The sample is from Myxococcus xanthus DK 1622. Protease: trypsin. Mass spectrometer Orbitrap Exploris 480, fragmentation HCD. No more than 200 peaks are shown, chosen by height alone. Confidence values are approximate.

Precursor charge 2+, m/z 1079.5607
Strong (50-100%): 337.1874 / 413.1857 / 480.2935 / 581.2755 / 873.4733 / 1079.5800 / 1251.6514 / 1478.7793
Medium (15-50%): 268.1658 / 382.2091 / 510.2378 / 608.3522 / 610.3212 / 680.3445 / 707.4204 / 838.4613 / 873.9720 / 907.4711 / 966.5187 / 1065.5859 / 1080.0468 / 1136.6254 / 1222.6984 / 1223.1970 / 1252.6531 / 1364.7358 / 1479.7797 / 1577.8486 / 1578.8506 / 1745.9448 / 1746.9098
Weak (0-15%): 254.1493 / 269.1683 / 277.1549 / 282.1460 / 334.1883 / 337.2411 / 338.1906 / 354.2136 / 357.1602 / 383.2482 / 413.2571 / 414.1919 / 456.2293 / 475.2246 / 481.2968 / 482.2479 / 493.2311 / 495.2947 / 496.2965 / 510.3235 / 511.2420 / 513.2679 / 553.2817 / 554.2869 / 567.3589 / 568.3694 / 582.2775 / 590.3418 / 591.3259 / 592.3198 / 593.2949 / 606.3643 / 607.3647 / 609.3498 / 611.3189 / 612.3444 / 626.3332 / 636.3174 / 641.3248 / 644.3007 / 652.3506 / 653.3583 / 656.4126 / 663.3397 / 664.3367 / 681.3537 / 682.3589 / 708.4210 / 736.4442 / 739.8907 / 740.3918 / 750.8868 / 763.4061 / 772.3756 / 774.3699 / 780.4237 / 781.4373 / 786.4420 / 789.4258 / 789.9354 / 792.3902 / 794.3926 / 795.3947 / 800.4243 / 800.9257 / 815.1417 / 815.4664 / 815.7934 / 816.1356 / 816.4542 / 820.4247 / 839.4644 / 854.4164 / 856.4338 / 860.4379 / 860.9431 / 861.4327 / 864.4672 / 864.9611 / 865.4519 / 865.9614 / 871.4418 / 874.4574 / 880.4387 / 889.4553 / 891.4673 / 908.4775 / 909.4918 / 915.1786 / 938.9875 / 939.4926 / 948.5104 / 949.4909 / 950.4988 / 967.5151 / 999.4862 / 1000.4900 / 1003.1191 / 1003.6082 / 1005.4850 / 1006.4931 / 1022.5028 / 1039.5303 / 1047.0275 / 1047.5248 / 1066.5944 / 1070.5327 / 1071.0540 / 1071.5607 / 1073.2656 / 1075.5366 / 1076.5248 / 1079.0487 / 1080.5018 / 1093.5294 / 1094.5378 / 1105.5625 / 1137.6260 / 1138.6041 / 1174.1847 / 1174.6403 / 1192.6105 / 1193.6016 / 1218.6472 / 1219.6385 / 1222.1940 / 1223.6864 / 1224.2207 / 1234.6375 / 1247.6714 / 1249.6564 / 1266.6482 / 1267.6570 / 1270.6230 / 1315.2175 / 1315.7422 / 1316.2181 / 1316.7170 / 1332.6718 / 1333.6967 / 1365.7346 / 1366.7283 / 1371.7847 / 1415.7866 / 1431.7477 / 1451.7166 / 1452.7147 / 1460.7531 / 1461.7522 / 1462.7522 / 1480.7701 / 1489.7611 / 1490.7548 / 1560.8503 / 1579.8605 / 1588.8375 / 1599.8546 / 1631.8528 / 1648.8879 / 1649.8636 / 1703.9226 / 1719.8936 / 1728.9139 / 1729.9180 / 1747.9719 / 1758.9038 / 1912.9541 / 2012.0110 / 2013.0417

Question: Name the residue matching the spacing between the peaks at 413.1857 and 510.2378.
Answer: Gap of 97.0521 observed, consistent with residue mass 97.0528 for proline (P).

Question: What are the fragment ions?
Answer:
* 480.2935 = y4
* 608.3522 = y5 +Q
* 707.4204 = y6 +V
* 838.4613 = y7 +M
* 966.5187 = y8 +Q
* 1065.5859 = y9 +V
* 1136.6254 = y10 +A
* 1251.6514 = y11 +D
* 626.3332 = y11^2
* 1364.7358 = y12 +L
* 1478.7793 = y13 +N
* 739.8907 = y13^2
* 1577.8486 = y14 +V
* 789.4258 = y14^2
* 1648.8879 = y15 +A
* 1745.9448 = y16 +P
* 873.4733 = y16^2
* 938.9875 = y17^2 +M
* 282.1460 = b3 +(pyro)-QLG
* 413.1857 = b4 +M
* 510.2378 = b5 +P
* 581.2755 = b6 +A
* 680.3445 = b7 +V
* 794.3926 = b8 +N
* 907.4711 = b9 +L
* 1022.5028 = b10 +D
* 1093.5294 = b11 +A
* 1192.6105 = b12 +V
* 1912.9541 = b18
* 2012.0110 = b19 +V
* 591.3259 = y5-NH3
* 949.4909 = y8-NH3
* 1461.7522 = y13-NH3
* 780.4237 = y14-H2O^2
* 1631.8528 = y15-NH3
* 1728.9139 = y16-NH3
* 864.4672 = y16-H2O^2
* 864.9611 = y16-NH3^2
* 889.4553 = b9-H2O
* 254.1493 = a3
* 553.2817 = a6
* 652.3506 = a7
* 1071.0540 = p-NH3^2
* 268.1658 = internal PAV
* 334.1883 = internal PHV
* 357.1602 = internal GMPA
* 382.2091 = internal PAVN
* 456.2293 = internal MVQP
* 495.2947 = internal PAVNL
* 610.3212 = internal PAVNLD
* 269.1683 = internal PAV+i
* 414.1919 = b4+i
* 481.2968 = y4+i
* 496.2965 = internal PAVNL+i
* 511.2420 = b5+i
* 554.2869 = a6+i
* 582.2775 = b6+i
* 609.3498 = y5+i
* 611.3189 = internal PAVNLD+i
* 653.3583 = a7+i
* 681.3537 = b7+i
* 682.3589 = b7+2i
* 708.4210 = y6+i
* 740.3918 = y13^2+i
* 795.3947 = b8+i
* 839.4644 = y7+i
* 873.9720 = y16^2+i
* 908.4775 = b9+i
* 939.4926 = y17^2+i
* 950.4988 = y8-NH3+i
* 967.5151 = y8+i
* 1066.5944 = y9+i
* 1071.5607 = p-NH3^2+i
* 1094.5378 = b11+i
* 1137.6260 = y10+i
* 1252.6531 = y11+i
* 1365.7346 = y12+i
* 1366.7283 = y12+2i
* 1462.7522 = y13-NH3+i
* 1479.7797 = y13+i
* 1578.8506 = y14+i
* 1579.8605 = y14+2i
* 1729.9180 = y16-NH3+i

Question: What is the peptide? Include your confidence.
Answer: (pyro)-QLGMPAVNLDAVQMVQPHVK [high]

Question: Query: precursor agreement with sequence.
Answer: With a calculated m/z of 1079.5610, the error comes to -0.3 ppm.